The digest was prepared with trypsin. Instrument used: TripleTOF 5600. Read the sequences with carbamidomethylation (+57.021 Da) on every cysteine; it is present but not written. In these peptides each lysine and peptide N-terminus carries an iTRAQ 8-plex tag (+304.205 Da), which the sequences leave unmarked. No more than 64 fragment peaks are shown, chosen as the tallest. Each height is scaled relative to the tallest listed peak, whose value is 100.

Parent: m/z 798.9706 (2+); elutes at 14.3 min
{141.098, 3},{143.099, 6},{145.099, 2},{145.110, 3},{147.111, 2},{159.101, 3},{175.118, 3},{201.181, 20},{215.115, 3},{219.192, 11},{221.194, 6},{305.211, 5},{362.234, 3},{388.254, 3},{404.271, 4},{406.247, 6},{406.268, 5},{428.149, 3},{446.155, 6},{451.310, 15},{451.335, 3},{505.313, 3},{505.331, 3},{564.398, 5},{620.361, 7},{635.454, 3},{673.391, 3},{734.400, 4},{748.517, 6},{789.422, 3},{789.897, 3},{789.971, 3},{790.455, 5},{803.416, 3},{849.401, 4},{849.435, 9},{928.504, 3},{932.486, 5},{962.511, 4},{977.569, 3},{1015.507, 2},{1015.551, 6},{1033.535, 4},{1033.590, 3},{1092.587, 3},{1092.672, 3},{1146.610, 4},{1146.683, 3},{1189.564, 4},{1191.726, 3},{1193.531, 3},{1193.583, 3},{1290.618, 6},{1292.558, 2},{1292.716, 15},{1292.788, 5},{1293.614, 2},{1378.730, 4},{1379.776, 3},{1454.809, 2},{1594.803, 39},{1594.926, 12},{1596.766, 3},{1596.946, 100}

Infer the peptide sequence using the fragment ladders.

The precursor m/z of 798.9706 at charge 2+ translates to a neutral mass of 1595.927 Da.

y ions: C-terminus first, starting mass water plus a proton (19.018):
y1 451.310: +432.292 = K(+304.21)
y2 564.398: +113.088 = L/I
y4 748.517: +184.119 = perhaps A + L/I (order unknown)
Last y ion to MH+: 848.42 = an open gap

For the b series, read from the N-terminus and start from a proton (1.007):
b1 406.268: +405.261 = T with the terminal +304.21
b2 505.331: +99.063 = V
b3 620.361: +115.030 = D
b4 734.400: +114.039 = N
b5 849.435: +115.035 = D
b6 962.511: +113.076 = L/I
b7 1033.535: +71.024 = A
b8 1146.610: +113.075 = L/I
From the end of the b ladder to the whole peptide (MH+, less water): 432.31 = K(+304.21)

The matching sequence is TVDNDLALK, which has a calculated mass of 1595.934 Da. These steps cannot tell L from I.

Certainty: high
Explained peaks: 1596.946 p | 451.310 y1 | 849.435 b5 | 620.361 b3 | 748.517 y4 | 1015.551 b7-H2O | 564.398 y2 | 790.455 p-NH3^2+ | 406.268 b1 | 305.211 intact tag | 1033.535 b7 | 1146.610 b8 | 962.511 b6 | 734.400 b4 | 505.331 b2 | 789.971 p-H2O^2+